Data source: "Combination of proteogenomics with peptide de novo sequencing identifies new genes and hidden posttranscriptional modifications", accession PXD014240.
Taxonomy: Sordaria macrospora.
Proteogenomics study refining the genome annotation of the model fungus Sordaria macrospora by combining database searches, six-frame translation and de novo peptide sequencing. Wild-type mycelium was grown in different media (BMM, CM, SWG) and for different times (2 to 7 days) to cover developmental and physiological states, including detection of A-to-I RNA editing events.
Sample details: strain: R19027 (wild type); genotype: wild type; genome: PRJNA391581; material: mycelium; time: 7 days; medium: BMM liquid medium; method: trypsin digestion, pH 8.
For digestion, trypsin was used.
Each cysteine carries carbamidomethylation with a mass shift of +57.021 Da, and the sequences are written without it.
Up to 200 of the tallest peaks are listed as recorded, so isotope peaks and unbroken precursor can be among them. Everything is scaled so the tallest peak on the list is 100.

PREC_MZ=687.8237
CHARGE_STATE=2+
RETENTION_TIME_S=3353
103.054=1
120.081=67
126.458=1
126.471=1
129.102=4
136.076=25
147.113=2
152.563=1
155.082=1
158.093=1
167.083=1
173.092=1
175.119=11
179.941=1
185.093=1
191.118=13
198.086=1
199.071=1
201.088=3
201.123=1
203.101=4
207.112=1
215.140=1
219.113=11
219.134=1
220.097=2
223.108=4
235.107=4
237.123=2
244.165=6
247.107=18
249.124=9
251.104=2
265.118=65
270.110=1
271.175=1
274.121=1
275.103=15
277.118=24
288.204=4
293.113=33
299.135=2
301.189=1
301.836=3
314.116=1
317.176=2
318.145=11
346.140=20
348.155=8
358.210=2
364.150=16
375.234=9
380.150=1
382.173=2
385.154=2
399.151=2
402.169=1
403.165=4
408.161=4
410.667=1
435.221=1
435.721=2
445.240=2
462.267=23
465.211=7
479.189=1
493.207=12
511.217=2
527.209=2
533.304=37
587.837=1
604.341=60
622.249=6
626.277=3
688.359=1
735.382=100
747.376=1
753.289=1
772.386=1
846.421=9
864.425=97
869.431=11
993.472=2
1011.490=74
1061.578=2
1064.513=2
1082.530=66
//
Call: EYAFEMAASSIR
Posterior probability: 99%
Alternatives: -
Theoretical neutral mass: 1373.6286 Da | Error: +3.1 ppm | Share of listed intensity explained: 88% | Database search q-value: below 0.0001 | Protein: hydroxyacid-oxoacid transhydrogenase (SMACR_00662, A0A8S8ZY61) | Species: Sordaria macrospora | Measured neutral mass: 1373.633 Da
Fragment assignments:
120.081: Imm-F
136.076: Imm-Y
158.093: y1-NH3
175.119: y1
191.118: int. AF-CO
201.123: int. SI
207.112: int. YA-CO
219.113: int. AF
235.107: int. YA
249.124: int. FE-CO
265.118: a2
271.175: y2-NH3
274.121: int. MAA
275.103: b2-H2O
277.118: int. FE
288.204: y2
293.113: b2
346.140: b3-H2O
348.155: int. AFE
358.210: y3-NH3
364.150: b3
375.234: y3
382.173: int. YAF
403.165: int. EMAA
408.161: int. FEM
445.240: y4-NH3
462.267: y4
493.207: b4-H2O
511.217: b4
533.304: y5
604.341: y6
622.249: b5-H2O
735.382: y7
753.289: b6-H2O
846.421: y8-H2O
864.425: y8
993.472: y9-H2O
1011.490: y9
1064.513: y10-H2O
1082.530: y10